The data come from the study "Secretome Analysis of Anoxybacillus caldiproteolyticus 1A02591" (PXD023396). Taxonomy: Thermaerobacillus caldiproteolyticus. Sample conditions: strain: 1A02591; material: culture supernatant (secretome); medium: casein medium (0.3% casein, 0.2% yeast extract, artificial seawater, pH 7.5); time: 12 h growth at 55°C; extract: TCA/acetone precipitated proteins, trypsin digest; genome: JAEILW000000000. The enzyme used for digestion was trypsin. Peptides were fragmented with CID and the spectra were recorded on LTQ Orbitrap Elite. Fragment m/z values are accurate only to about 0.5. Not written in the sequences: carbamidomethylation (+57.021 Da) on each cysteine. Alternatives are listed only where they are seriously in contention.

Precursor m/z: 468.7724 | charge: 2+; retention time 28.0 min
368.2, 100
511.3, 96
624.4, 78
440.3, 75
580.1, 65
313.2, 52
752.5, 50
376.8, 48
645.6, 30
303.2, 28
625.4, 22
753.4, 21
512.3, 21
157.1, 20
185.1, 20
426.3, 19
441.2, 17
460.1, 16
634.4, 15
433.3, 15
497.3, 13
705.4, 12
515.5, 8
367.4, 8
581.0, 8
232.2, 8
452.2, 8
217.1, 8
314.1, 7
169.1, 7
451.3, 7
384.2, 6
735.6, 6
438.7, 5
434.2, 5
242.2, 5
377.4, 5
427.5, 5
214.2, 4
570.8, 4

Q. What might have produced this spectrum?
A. AIQLAHAGR 99%

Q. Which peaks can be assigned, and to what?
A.
157.1,y1-H2O+ or a2+
185.1,b2+
214.2,y2-H2O+
232.2,y2+
303.2,y3+
313.2,b3+
376.8,y7++
426.3,b4+
433.3,y8++
440.3,y4+
441.2,y4+ iso1
460.1,parent-H2O++
497.3,b5+
511.3,y5+
512.3,y5+ iso1
624.4,y6+
625.4,y6+ iso1
634.4,b6+
705.4,b7+
752.5,y7+
753.4,y7+ iso1